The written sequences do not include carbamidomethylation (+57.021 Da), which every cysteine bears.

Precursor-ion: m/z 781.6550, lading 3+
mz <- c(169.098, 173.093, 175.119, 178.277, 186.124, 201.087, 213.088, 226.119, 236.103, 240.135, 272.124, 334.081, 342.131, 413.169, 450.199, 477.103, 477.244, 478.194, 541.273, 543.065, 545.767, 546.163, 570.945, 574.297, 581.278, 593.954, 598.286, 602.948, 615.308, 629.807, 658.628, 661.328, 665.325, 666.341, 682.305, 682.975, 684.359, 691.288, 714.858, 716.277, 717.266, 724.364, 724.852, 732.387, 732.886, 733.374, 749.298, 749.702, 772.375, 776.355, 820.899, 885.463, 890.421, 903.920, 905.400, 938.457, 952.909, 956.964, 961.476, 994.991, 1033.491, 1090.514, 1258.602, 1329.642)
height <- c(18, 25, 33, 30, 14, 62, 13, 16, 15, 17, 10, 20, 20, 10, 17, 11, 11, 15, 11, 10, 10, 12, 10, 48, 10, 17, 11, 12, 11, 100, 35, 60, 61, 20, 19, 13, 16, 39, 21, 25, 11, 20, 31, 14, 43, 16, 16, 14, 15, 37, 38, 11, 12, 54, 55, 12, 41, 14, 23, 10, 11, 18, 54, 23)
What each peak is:
175.12 → y1 +R
477.24 → y5
574.30 → y6 +P
661.33 → y7 +S
776.36 → y8 +D
905.40 → y9 +E
1033.49 → y10 +K
1090.51 → y11 +G
545.77 → y11++
581.28 → y12++ +A
1258.60 → y13 +P
629.81 → y13++
1329.64 → y14 +A
665.33 → y14++
714.86 → y15++ +V
772.38 → y16++ +D
820.90 → y17++ +P
691.29 → y20+++ +PS[+79.9663]S[+79.9663]
201.09 → b2 +AE
272.12 → b3 +A
173.09 → a2
169.10 → internal-AP
186.12 → internal-GK
213.09 → internal-PD
226.12 → internal-PAG
240.14 → internal-APA
598.29 → internal-PAGKED
Possible identities: {"AEAPS[+79.9663]S[+79.9663]PDVAPAGKEDSPSASGR": "very strong, 99%"}
PTMs: phosphorylation on S5 and phosphorylation on S6; Chemical formula: C89H145N27O43P2; Theoretical neutral mass: 2341.9465 Da; Precursor mass error: -1.4 ppm; Matched intensity: 55%; Bonds covered: 16 of 22; Neutral mass: 2341.943 Da; Order not fixed by the main ion series: A1-E2, P4-S6, S19-G22

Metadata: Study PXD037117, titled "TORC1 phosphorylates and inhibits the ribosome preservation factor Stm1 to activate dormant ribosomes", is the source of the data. The study covers Saccharomyces cerevisiae and Homo sapiens. Data acquired on Orbitrap Fusion Lumos.